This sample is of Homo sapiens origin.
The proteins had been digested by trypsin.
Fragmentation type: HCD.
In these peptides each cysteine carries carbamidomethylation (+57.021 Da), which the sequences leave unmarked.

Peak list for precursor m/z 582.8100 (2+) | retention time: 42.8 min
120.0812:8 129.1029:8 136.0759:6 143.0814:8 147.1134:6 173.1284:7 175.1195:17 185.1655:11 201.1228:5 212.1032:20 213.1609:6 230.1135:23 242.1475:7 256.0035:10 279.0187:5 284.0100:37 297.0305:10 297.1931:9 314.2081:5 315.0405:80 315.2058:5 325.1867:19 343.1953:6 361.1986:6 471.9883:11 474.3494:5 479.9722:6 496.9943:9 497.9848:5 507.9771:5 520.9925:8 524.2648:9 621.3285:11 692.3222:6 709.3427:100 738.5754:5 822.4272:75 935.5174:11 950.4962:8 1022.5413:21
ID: AASLIQGYWR
Reliability: near certain
Molecular formula: C54H81N15O14
Calculated monoisotopic mass: 1163.6087 Da
Cleavages seen: 7 of 9
Protein match: Abnormal spindle-like microcephaly-associated protein (ASPM, Q8IZT6)
Location: 1350-1359
Precursor neutral mass: 1163.605 Da
Fragment ions: 136.0759 imm Y | 143.0814 b2 | 173.1284 internal SL-CO | 175.1195 y1 | 201.1228 internal SL | 212.1032 b3-H2O | 230.1135 b3 | 314.2081 internal SLI | 315.2058 a4 | 325.1867 b4-H2O | 343.1953 b4 | 361.1986 y2 | 524.2648 y3 | 692.3222 y5-NH3 | 709.3427 y5 | 822.4272 y6 | 935.5174 y7 | 1022.5413 y8